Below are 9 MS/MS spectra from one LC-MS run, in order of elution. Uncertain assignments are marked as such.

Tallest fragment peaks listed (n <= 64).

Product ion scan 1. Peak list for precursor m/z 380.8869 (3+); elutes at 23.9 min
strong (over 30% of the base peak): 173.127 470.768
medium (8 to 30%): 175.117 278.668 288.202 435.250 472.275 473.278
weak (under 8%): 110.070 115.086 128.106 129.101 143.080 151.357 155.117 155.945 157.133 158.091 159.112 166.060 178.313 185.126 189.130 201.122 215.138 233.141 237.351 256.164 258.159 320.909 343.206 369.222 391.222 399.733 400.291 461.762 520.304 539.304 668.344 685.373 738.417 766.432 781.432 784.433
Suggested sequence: TVAALEGRPAR (99%)
Calculated mass: 1139.6411 Da
Error: -2.0 ppm
Share of listed intensity explained: 66%
Bonds covered: 7 of 10
Order not shown by the fragments: A4-L5, G7-R8, P9-A10
Interpreted peaks:
* 470.768 = y9++
* 173.127 = a2
* 435.250 = y8++
* 175.117 = y1
* 278.668 = y5++
* 668.344 = y6-NH3
* 539.304 = y5-NH3
* 201.122 = b2
* 520.304 = y10++
* 343.206 = y3
* 781.432 = b8-NH3
* 115.086 = internal AA-CO
* 143.080 = internal AA
* 399.733 = b8++
* 461.762 = y9-H2O++
* 685.373 = y6
* 391.222 = y7-NH3++
* 256.164 = internal AAL
* 158.091 = y1-NH3

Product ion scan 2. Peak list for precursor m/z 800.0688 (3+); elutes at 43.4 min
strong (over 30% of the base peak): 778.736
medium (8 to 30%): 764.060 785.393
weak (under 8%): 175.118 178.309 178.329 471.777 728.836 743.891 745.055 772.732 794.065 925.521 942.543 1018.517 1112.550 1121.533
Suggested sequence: TPM[Oxidation]PSRPESPGAMTPSINSLRR (60%)
Interpreted peaks:
* 778.736 = parent-CH4SO+++
* 794.065 = parent-H2O+++
* 743.891 = y14++
* 471.777 = y8++
* 1018.517 = y19-NH3++
* 942.543 = y8
* 175.118 = y1
* 1112.550 = b21++
* 925.521 = y8-NH3
* 728.836 = b14++

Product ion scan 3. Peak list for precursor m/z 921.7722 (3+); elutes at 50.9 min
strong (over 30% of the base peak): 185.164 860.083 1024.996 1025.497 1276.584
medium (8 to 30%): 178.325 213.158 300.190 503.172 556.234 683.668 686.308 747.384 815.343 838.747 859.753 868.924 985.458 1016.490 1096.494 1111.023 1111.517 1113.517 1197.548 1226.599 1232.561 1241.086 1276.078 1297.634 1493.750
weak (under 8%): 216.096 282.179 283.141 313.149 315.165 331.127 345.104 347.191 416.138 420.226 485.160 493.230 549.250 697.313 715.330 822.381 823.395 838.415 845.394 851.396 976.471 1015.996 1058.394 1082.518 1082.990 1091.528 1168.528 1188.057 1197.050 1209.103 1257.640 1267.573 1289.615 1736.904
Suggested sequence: VISAGDGDPSQGGEPVAIQGIEHSDAEK (99%)
Calculated mass: 2762.2995 Da
Error: -1.7 ppm
Share of listed intensity explained: 71%
Bonds covered: 18 of 27
Order not shown by the fragments: V1-I2, S10-Q11, G12-E14, P15-V16, G20-I21, S24-D25, A26-K28
Interpreted peaks:
* 1025.497 = y20++ M+1
* 1024.996 = y20++
* 1276.584 = y26++ M+1
* 185.164 = a2
* 1493.750 = y14
* 985.458 = y9
* 213.158 = b2
* 1276.078 = y26++
* 1197.548 = y24++ M+1
* 1113.517 = y10
* 1111.517 = y22++ M+1
* 1096.494 = y10-NH3
* 1297.634 = y12
* 1016.490 = y20-NH3++
* 556.234 = internal PSQGGE
* 1226.599 = y11
* 747.384 = y14++
* 868.924 = y17++
* 300.190 = b3
* 1111.023 = y22++
* 686.308 = y6
* 815.343 = y7
* 1232.561 = y25++
* 1197.050 = y24++
* 1267.573 = y26-NH3++
* 331.127 = internal SAGD
* 549.250 = y5
* 345.104 = internal GDGD
* 1082.518 = y21++
* 282.179 = b3-H2O
* 347.191 = y3
* 976.471 = y19++
* 216.096 = internal SQ
* 697.313 = b8-H2O
* 1168.528 = y23++
* 493.230 = y9++
* 715.330 = b8
* 313.149 = internal PSQ
* 1015.996 = y20-H2O++

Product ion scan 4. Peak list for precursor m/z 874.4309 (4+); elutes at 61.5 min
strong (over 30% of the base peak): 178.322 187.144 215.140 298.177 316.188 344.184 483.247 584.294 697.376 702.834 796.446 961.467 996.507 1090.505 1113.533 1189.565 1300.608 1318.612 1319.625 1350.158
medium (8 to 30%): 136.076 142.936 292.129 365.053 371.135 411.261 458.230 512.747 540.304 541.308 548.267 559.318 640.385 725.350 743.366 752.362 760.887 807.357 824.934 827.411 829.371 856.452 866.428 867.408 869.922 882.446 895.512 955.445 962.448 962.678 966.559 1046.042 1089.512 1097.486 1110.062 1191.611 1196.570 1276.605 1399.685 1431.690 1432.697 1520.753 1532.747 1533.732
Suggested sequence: AANDREGLQSAYQVVEDKPTGAC[Nethylmaleimide]AVVITGHNR (90%)
Calculated mass: 3493.7008 Da
Error: -1.8 ppm
Share of listed intensity explained: 59%
Bonds covered: 15 of 31
Order not shown by the fragments: A1-L8, S10-A11, V15-E16, P19-C23, G29-R32
Interpreted peaks:
* 187.144 = internal IT-CO
* 697.376 = y6
* 1300.608 = b24++
* 796.446 = y7
* 584.294 = y5
* 215.140 = internal IT
* 996.507 = y18++
* 1113.533 = b11
* 1350.158 = b25++
* 483.247 = y4
* 702.834 = b13++
* 1520.753 = y14
* 827.411 = b8
* 752.362 = b14++
* 1399.685 = b26++
* 548.267 = b11-H2O++
* 760.887 = y14++
* 955.445 = b9
* 136.076 = immonium Y
* 292.129 = internal YQ
* 1110.062 = y20++
* 743.366 = b14-H2O++
* 1191.611 = y21++
* 882.446 = y16++
* 824.934 = y15++
* 867.408 = b24+++
* 1046.042 = y19++
* 512.747 = b10-H2O++
* 895.512 = y8
* 1276.605 = b12
* 866.428 = b16++
* 869.922 = parent-H2O++++
* 966.559 = y9

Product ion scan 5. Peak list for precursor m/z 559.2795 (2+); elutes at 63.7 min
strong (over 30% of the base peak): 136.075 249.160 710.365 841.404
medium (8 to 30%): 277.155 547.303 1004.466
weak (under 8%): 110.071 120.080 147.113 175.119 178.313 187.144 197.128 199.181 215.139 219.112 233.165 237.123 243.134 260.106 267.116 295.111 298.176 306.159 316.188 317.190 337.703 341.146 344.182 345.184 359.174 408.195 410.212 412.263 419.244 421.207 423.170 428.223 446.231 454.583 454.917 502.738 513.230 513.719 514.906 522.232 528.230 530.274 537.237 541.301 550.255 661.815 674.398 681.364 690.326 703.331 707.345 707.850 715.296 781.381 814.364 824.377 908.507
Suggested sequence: LYMYQLMR (99%)
Calculated mass: 1116.5460 Da
Error: -1.4 ppm
Share of listed intensity explained: 77%
Bonds covered: 7 of 7
Order not shown by the fragments: none
Interpreted peaks:
* 841.404 = y6
* 249.160 = a2
* 710.365 = y5
* 136.075 = immonium Y
* 277.155 = b2
* 1004.466 = y7
* 547.303 = y4
* 267.116 = internal YM-CO
* 419.244 = y3
* 175.119 = y1
* 408.195 = b3
* 306.159 = y2
* 421.207 = y6++
* 295.111 = internal YM
* 502.738 = y7++
* 423.170 = internal MYQ
* 824.377 = y6-NH3
* 530.274 = y4-NH3

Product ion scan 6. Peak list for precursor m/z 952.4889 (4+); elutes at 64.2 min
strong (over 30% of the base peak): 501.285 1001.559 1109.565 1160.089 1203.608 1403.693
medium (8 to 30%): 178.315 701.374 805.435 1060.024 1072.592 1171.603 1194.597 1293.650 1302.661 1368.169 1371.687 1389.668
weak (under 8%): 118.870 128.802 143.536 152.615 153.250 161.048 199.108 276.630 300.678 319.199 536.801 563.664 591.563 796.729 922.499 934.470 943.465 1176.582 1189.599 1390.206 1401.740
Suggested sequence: FSVSATRPSLASIGM[Oxidation]PTRENVTSPTMAPVSSQALATK (90%)
Calculated mass: 3805.9343 Da
Error: -2.0 ppm
Share of listed intensity explained: 75%
Bonds covered: 9 of 36
Order not shown by the fragments: F1-N20, P24-T25, P28-V29, S30-L34, A35-K37
Interpreted peaks:
* 1001.559 = y10
* 1203.608 = b23++
* 1403.693 = b27++
* 1160.089 = b22++
* 1109.565 = b21++
* 501.285 = y10++
* 1302.661 = b25++
* 805.435 = y8
* 1072.592 = y11
* 1060.024 = b20++
* 1293.650 = b25-H2O++
* 1194.597 = b23-H2O++
* 701.374 = y14++
* 1368.169 = b26++
* 1401.740 = y14
* 536.801 = y11++
* 319.199 = y3
* 199.108 = internal PT

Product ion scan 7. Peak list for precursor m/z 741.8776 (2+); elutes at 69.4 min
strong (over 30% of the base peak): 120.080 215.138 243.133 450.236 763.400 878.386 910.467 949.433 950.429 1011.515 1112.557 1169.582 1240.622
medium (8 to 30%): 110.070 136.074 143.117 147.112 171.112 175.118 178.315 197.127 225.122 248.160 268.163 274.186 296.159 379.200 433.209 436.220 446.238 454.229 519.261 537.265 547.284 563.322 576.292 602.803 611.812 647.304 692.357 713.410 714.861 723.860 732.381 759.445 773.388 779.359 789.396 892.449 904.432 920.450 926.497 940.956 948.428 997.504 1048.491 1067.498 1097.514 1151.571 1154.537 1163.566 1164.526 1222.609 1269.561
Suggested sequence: ELAGTTFAEIAMTK (99%)
Calculated mass: 1481.7436 Da
Error: -2.0 ppm
Share of listed intensity explained: 57%
Bonds covered: 12 of 13
Order not shown by the fragments: E1-L2
Interpreted peaks:
* 215.138 = a2
* 1240.622 = y12
* 1011.515 = y9
* 1169.582 = y11
* 910.467 = y8
* 763.400 = y7
* 243.133 = b2
* 120.080 = immonium F
* 1112.557 = y10
* 450.236 = y4
* 379.200 = y3
* 692.357 = y6
* 296.159 = b3-H2O
* 611.812 = y12-H2O++
* 248.160 = y2
* 454.229 = b5-H2O
* 576.292 = y11-H2O++
* 225.122 = b2-H2O
* 563.322 = y5
* 147.112 = y1
* 1151.571 = y11-H2O
* 433.209 = y4-NH3
* 892.449 = y8-H2O
* 1222.609 = y12-H2O
* 773.388 = b8-H2O

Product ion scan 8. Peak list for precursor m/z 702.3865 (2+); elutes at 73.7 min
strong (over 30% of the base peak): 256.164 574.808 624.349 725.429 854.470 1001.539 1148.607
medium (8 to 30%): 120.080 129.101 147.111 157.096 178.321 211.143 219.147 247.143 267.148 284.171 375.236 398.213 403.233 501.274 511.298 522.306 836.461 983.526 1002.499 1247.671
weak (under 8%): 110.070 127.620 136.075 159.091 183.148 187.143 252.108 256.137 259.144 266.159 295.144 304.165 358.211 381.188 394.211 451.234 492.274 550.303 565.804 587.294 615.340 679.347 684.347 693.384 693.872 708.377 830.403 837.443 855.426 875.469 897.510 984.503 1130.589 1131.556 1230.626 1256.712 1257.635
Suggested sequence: GVVFFETIINHK (99%)
Calculated mass: 1402.7609 Da
Error: -1.7 ppm
Share of listed intensity explained: 81%
Bonds covered: 9 of 11
Order not shown by the fragments: G1-V2, T7-I8
Interpreted peaks:
* 1001.539 = y8
* 1148.607 = y9
* 256.164 = b3
* 574.808 = y9++
* 854.470 = y7
* 725.429 = y6
* 129.101 = a2
* 398.213 = y3
* 511.298 = y4
* 157.096 = b2
* 1247.671 = y10
* 120.080 = immonium F
* 403.233 = b4
* 501.274 = y8++
* 284.171 = y2
* 375.236 = a4
* 836.461 = y7-H2O
* 219.147 = internal VF-CO
* 247.143 = internal VF
* 267.148 = internal FF-CO
* 147.111 = y1
* 522.306 = a5
* 983.526 = y8-H2O
* 565.804 = y9-H2O++
* 984.503 = y8-NH3
* 1130.589 = y9-H2O
* 693.384 = parent-H2O++
* 550.303 = b5
* 615.340 = y10-H2O++
* 381.188 = y3-NH3
* 837.443 = y7-NH3
* 266.159 = y2-H2O
* 875.469 = b8-H2O
* 295.144 = internal FF
* 693.872 = parent-NH3++
* 110.070 = immonium H
* 679.347 = b6
* 394.211 = internal VFF
* 252.108 = internal NH

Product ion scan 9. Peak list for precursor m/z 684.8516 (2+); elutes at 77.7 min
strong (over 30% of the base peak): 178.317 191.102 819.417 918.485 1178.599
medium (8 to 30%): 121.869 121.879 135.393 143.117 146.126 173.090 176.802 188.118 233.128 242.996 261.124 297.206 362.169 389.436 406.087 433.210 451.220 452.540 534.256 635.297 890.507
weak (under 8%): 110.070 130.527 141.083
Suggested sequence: GLLGC[Nethylmaleimide]HIVPYTA (90%)
Calculated mass: 1367.6908 Da
Error: -1.5 ppm
Share of listed intensity explained: 65%
Bonds covered: 3 of 11
Order not shown by the fragments: G1-I7, P9-Y10, T11-A12
Interpreted peaks:
* 918.485 = b8
* 1178.599 = b10
* 191.102 = y2
* 819.417 = b7
* 451.220 = y4
* 261.124 = internal PY
* 433.210 = y4-H2O
* 233.128 = internal PY-CO
* 362.169 = internal PYT
* 534.256 = y9-H2O++
* 173.090 = y2-H2O
* 143.117 = a2
* 110.070 = immonium H

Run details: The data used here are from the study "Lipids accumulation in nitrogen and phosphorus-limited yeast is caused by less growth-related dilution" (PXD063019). The study's record names Yarrowia lipolytica and Rhodotorula toruloides. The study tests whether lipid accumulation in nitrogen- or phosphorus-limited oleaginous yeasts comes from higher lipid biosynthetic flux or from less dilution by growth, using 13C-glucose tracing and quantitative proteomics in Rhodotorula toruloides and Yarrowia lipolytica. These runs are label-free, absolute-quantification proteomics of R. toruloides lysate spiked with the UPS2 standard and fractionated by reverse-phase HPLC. Recorded for this sample: strain: IFO0880; material: cells; method: label-free data-dependent acquisition, Orbitrap Fusion Lumos. Proteolytic enzyme: trypsin. Fragmentation mode: HCD.